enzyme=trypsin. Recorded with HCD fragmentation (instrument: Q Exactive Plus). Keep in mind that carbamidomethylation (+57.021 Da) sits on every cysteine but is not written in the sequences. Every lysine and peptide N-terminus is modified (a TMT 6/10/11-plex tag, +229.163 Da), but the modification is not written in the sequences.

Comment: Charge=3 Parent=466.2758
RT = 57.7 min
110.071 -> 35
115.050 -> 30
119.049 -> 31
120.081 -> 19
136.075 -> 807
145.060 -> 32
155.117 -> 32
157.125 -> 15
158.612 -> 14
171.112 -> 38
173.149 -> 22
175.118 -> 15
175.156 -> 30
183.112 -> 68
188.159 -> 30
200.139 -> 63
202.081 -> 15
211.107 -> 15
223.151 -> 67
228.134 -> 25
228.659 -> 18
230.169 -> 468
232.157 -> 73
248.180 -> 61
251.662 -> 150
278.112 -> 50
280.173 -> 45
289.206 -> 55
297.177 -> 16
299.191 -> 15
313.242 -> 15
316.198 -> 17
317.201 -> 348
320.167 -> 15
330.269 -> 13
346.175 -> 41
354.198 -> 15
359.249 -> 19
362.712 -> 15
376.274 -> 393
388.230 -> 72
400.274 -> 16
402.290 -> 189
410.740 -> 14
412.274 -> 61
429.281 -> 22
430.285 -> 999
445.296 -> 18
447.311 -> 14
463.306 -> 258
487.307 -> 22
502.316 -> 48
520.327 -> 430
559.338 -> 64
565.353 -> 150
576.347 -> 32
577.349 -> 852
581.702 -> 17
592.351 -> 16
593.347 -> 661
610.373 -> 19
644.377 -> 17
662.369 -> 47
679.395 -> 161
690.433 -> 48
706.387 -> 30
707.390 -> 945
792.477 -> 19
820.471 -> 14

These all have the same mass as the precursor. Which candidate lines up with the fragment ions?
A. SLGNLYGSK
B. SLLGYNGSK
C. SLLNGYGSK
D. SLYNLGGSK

D fits best.

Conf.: almost certain, 99%
Peak assignments: 430.29: b2, 707.39: b4, 577.35: y4, 136.08: Y immonium, 593.35: b3, 230.17: cleaved tag, 520.33: y3, 376.27: y1, 317.20: b1, 463.31: y2, 402.29: a2, 679.40: a4, 565.35: a3, 251.66: y3-H2O++, 232.16: y2++, 223.15: y2-H2O++, 559.34: y4-H2O, 200.14: internal NL-CO, 412.27: b2-H2O, 289.21: a1, 278.11: internal YN, 690.43: y5, 502.32: y3-H2O, 280.17: y4-H2O++, 171.11: internal LG, 145.06: internal GS, 115.05: internal GG, 228.13: internal NL, 359.25: y1-NH3, 792.48: a5, 445.30: y2-H2O, 202.08: internal GGS, 820.47: b5